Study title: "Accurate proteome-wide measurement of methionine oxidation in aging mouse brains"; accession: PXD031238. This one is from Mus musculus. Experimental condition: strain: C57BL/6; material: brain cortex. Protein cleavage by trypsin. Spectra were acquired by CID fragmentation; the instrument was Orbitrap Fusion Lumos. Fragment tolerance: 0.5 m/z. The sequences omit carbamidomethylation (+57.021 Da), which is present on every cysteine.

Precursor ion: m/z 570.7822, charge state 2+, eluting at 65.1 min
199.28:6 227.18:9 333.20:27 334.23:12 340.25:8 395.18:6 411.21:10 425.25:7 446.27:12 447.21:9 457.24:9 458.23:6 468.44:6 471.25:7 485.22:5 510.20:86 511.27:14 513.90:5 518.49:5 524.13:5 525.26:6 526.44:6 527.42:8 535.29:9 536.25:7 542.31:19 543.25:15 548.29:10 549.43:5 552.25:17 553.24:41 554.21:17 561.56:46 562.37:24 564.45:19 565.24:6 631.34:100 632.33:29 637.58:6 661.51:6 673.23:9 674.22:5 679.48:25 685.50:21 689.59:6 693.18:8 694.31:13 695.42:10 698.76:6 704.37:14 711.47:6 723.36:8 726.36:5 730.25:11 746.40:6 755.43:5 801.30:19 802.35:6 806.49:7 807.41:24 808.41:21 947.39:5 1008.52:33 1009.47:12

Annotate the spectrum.
395.18	y3 +DFN
510.20	y4 +D
673.23	y5 +Y
730.25	y6 +G
801.30	y7 +A
227.18	b2 +LL
340.25	b3 +L
411.21	b4 +A
468.44	b5 +G
631.34	b6 +Y
746.40	b7 +D
1008.52	b9 +DF
199.28	a2
561.56	precursor-H2O²⁺
511.27	y4 M+1
632.33	b6 M+1
802.35	y7 M+1

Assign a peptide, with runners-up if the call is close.
LLLAGYDDFN (confidence 99%)

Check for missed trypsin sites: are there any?
Zero.

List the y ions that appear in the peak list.
y3, y4, y5, y6 and y7.